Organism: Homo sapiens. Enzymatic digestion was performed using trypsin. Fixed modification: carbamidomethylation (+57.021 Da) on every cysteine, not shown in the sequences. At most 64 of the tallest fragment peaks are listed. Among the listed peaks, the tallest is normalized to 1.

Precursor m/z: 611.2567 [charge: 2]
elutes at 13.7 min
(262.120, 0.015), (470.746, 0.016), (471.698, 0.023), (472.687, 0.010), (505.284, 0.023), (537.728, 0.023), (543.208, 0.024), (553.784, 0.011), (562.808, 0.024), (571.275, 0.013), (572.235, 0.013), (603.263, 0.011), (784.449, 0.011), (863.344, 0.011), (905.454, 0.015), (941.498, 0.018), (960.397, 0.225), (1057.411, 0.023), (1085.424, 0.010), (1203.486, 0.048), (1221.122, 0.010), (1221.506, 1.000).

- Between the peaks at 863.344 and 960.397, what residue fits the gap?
  Observed difference: 97.053. Matching residue: proline (P). Residue mass: 97.053.

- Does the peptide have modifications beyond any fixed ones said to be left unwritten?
  Yes: phosphorylation on Y4.

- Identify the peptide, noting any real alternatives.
  FNPY(ph)DSSRR
P(correct): 0.98
Other contenders: none close

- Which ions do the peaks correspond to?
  {"262.12": "b2", "471.70": "y7-H2O 2+", "505.28": "y4", "537.73": "y8 2+", "863.34": "y6", "960.40": "y7", "1057.41": "y8-NH3", "1221.51": "precursor"}